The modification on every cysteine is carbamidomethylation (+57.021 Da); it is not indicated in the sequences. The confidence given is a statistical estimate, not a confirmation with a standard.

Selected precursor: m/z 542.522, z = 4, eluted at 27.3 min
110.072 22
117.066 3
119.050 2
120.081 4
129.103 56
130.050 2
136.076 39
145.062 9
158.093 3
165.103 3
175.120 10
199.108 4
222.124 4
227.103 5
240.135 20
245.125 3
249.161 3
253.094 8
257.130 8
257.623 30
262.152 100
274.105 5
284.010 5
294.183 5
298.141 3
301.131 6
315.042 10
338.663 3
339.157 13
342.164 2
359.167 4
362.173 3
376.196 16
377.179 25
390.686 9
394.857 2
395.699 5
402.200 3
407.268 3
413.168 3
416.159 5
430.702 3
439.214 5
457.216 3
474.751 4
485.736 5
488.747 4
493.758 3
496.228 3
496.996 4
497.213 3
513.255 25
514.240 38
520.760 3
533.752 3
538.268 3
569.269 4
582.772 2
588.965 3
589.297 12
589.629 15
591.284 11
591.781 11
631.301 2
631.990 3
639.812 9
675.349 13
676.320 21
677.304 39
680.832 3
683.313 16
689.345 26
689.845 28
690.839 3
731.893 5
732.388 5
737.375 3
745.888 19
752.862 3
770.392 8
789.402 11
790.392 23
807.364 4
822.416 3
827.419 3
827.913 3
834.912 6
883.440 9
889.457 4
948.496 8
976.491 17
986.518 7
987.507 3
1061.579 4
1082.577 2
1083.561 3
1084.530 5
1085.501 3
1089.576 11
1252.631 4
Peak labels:
175.120  y1
262.152  y2
377.179  y3
514.240  y4
257.623  y4++
677.304  y5
339.157  y5++
790.392  y6
395.699  y6++
889.457  y7
986.518  y8
493.758  y8++
1083.561  y9
770.392  y13++
834.912  y14++
883.440  y15++
589.297  y15+++
631.990  y16+++
520.760  y18++++
145.062  b2
274.105  b3
402.200  b4
485.736  b9++
362.173  b10+++
591.284  b11++
639.812  b12++
689.345  b13++
745.888  b14++
827.419  b15++
158.093  y1-NH3
245.125  y2-NH3
359.167  y3-H2O
496.228  y4-H2O
497.213  y4-NH3
533.752  b10-H2O++
582.772  b11-NH3++
631.301  b12-NH3++
680.832  b13-NH3++
737.375  b14-NH3++
117.066  a2
538.268  precursor-NH3++++
199.108  internal PE-CO
227.103  internal PE
253.094  internal HN[Deamidated]
294.183  internal PPV
298.141  internal PEA
301.131  internal YH
407.268  internal PPVL
413.168  internal PEAD
416.159  internal YHN[Deamidated]
457.216  internal ADRN
569.269  internal PEADR
683.313  internal PEADRN
110.072  imm. H
136.076  imm. Y
589.629  y15+++ isotope
591.781  b11++ isotope
689.845  b13++ isotope
827.913  b15++ isotope
Sequence: SGEKPEADRNPPVLYHN[Deamidated]SR (almost certain)
Theoretical neutral mass: 2166.0454 Da
Intensity explained: 67%
Cleavages seen: 16 of 18
Taxon: Homo sapiens
Observed mass: 2166.059 Da

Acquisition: In terms of species, the sample is from Homo sapiens. Peptides were produced with trypsin as the protease. How were the ions fragmented? By HCD.